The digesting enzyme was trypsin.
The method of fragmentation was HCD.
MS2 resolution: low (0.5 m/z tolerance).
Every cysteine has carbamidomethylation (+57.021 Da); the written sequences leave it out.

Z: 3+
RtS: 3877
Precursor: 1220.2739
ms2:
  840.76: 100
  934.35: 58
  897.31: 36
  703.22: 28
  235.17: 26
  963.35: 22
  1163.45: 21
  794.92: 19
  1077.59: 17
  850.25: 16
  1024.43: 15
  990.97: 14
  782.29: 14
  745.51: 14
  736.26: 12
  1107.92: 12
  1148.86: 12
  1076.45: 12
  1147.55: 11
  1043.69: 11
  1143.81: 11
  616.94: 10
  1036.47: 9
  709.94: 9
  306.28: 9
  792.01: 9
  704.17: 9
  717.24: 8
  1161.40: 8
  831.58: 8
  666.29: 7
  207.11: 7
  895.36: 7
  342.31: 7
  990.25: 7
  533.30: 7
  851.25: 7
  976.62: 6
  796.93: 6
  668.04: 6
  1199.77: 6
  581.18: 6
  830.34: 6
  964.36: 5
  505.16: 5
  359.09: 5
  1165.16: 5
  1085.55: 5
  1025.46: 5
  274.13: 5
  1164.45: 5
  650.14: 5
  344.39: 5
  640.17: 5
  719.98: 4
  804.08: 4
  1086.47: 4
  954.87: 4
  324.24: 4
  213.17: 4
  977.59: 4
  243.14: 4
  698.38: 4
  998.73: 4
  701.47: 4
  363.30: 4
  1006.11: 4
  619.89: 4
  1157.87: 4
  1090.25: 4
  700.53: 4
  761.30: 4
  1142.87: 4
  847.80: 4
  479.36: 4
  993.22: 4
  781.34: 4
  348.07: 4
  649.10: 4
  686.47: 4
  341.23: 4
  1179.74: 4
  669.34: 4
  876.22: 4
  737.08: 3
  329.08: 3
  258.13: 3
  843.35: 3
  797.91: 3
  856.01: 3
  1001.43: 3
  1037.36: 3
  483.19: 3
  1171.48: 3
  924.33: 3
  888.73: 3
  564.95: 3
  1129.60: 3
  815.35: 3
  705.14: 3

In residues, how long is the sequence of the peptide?
The peptide has 33 residues.

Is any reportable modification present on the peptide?
No, there is none to report.

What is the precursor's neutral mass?
The calculation (m/z − 1.00728) × 3 returns 3657.800 Da.

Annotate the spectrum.
y2 +MR 306.28, y5 +PNW 703.22, y6 +F 850.25, y7 +L 963.35, y8 +I 1076.45, y9 +A 1147.55, y14^2 792.01, y15^2 +P 840.76, y16^2 +I 897.31, y18^2 +YD 1036.47, y19^2 +V 1085.55, y28^3 1043.69, b3 +GDW 359.09, b7 782.29, b8 +I 895.36, b9 +E 1024.43, b10 +H 1161.40, b11^2 +A 616.94, b13^2 +VS 709.94, b14^2 +A 745.51, b15^2 +V 794.92, b17^2 +YD 934.35, b20^2 +IPH 1107.92, y5+i 704.17, y6+i 851.25, y7+i 964.36, b9+i 1025.46

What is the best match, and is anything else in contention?
GDWATHNIEHAVSAVYDIPHAGGLAILFPNWMR
Posterior probability: 0.99
Runners-up: -

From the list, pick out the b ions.
b3, b7, b8, b9, b10, b11, b13, b14, b15, b17 and b20.